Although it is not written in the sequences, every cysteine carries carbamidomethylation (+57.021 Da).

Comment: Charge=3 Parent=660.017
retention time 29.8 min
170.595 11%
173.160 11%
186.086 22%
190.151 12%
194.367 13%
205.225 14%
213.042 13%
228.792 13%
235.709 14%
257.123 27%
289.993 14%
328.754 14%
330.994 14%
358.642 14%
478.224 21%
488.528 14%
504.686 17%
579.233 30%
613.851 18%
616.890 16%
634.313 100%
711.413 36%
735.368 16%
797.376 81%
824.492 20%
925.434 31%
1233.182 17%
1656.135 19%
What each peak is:
b2	186.086
b3	257.123
y4	478.224
y6	634.313
b7	711.413
y7	797.376
b8	824.492
y8	925.434
Top hit: ANAVKQVLTQQYGVESSR (very likely, 90%)
Modified residues: none
Molecular formula: C84H140N26O29
Intensity explained: 53%
Cleavages seen: 8 of 17
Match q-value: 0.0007
Neutral mass: 1977.029 Da

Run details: The digestion used trypsin. The peptide ions were fragmented by HCD; the mass spectrometer was Orbitrap Fusion Lumos.